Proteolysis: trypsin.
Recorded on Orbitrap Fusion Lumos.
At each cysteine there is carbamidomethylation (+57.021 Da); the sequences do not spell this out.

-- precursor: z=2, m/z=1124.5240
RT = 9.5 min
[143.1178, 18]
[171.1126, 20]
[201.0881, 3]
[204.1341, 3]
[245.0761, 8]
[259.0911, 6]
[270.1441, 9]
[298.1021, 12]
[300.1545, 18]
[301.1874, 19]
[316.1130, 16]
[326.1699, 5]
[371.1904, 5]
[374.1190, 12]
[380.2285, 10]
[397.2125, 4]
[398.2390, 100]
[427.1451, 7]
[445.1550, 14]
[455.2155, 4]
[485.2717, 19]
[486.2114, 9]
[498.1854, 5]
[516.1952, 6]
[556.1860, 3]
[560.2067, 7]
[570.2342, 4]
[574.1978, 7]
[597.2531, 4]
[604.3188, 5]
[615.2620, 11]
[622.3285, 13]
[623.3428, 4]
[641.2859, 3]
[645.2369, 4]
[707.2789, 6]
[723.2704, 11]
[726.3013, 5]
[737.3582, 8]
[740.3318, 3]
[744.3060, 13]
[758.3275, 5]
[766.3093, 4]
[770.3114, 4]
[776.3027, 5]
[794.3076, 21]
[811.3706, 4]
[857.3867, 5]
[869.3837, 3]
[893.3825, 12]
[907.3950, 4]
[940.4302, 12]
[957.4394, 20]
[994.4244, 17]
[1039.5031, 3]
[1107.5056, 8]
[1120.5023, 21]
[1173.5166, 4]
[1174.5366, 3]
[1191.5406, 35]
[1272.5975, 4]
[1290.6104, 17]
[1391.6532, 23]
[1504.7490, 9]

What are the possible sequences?
AVEADEELTVAYGYDHSPPGK
Estimated confidence: 0.99
Alternatives: -

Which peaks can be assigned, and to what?
143.1178 = a2; 171.1126 = b2; 201.0881 = internal EA; 204.1341 = y2; 245.0761 = internal DE; 259.0911 = internal EE; 298.1021 = internal EAD-H2O; 300.1545 = b3; 301.1874 = y3; 316.1130 = internal EAD; 371.1904 = b4; 374.1190 = internal DEE; 380.2285 = y4-H2O; 398.2390 = y4; 445.1550 = internal EADE; 485.2717 = y5; 597.2531 = b6-H2O; 604.3188 = y6-H2O; 615.2620 = b6; 622.3285 = y6; 726.3013 = b7-H2O; 737.3582 = y7; 744.3060 = b7; 857.3867 = b8; 940.4302 = b9-H2O; 957.4394 = y9; 1039.5031 = b10-H2O; 1120.5023 = y10; 1191.5406 = y11; 1272.5975 = y12-H2O; 1290.6104 = y12; 1391.6532 = y13; 1504.7490 = y14